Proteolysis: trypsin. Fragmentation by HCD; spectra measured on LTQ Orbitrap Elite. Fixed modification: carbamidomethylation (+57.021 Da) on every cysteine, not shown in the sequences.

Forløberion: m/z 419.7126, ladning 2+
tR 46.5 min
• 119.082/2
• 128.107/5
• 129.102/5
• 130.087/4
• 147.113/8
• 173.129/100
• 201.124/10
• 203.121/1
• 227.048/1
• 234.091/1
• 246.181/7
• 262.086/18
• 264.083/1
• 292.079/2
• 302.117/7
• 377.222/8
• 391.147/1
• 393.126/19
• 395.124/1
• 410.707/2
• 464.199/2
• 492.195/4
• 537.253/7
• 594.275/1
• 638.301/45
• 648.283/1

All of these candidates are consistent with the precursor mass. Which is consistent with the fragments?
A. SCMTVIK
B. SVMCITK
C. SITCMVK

(C)

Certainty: confident
Peak annotations: 129.102 [y(1)-H2O] | 130.087 [y(1)-NH3] | 147.113 [y(1)] | 173.129 [a(2)] | 201.124 [b(2)] | 234.091 [TC-CO internal] | 246.181 [y(2)] | 262.086 [TC internal] | 264.083 [CM-CO internal] | 292.079 [CM internal] | 377.222 [y(3)] | 391.147 [CMV internal] | 393.126 [TCM internal] | 410.707 [precursor-H2O++] | 492.195 [TCMV internal] | 537.253 [y(4)] | 638.301 [y(5)]